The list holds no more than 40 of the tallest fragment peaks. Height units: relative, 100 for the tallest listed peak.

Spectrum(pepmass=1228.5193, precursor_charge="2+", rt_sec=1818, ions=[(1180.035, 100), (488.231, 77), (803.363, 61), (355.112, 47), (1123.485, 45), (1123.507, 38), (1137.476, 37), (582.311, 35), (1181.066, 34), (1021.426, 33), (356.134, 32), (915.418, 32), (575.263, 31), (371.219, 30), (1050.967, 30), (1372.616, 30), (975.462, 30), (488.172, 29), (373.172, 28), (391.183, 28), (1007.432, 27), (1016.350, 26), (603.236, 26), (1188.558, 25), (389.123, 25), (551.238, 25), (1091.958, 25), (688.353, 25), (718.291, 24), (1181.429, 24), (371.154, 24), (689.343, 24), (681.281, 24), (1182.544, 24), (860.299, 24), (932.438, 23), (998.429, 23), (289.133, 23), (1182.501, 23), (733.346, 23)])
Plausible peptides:
1) LKETC[Carbamidomethyl]VS[Phospho]GEDPTQGADLSPDEK: favoured
2) LKET[Phospho]C[Carbamidomethyl]VSGEDPTQGADLSPDEK: outside chance
Neutral mass: 2455.024 Da
Explained peaks under the best match: 373.172 -> y3-18; 391.183 -> y3; 488.231 -> y4; 575.263 -> y5; 688.353 -> y6; 803.363 -> y7; 1181.429 -> b10-18; 1372.616 -> y13

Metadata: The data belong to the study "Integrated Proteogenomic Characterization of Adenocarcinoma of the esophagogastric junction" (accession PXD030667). Species sampled: Homo sapiens. The protease used was trypsin. MS used: autoflex.